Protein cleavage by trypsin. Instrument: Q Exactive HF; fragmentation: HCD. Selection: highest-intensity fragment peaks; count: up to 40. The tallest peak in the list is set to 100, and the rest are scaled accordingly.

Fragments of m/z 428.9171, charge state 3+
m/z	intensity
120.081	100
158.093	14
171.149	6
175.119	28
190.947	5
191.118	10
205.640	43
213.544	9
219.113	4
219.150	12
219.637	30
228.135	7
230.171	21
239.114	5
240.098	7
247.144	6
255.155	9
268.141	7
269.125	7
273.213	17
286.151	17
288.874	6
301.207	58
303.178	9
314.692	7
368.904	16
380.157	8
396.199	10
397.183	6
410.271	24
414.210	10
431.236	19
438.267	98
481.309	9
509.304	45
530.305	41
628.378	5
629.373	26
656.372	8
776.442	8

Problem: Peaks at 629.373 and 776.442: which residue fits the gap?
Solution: The match is phenylalanine (F): gap 147.069, residue mass 147.068.

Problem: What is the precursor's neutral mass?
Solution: Multiplying (m/z − 1.00728) by 3 gives a neutral mass of 1283.729 Da.

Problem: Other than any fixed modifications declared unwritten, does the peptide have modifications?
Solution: Yes, the peptide carries a TMT 6/10/11-plex tag on the N-terminus.

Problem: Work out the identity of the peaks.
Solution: 175.119 = y1 +R, 303.178 = y2 +Q, 431.236 = y3 +Q, 530.305 = y4 +V, 629.373 = y5 +V, 776.442 = y6 +F, 301.207 = b1 +[TMT6plex]-A, 438.267 = b2 +H, 219.637 = b2++, 509.304 = b3 +A, 255.155 = b3++, 656.372 = b4 +F, 158.093 = y1-NH3, 286.151 = y2-NH3, 414.210 = y3-NH3, 273.213 = a1, 410.271 = a2, 481.309 = a3, 628.378 = a4, 191.118 = int(AF-CO), 219.113 = int(AF), 219.150 = int(FV-CO), 228.135 = int(VQ), 247.144 = int(FV), 120.081 = Imm-F, 230.171 = tag ion

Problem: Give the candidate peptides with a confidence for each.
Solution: [TMT6plex]-AHAFVVQQR, firm, 99%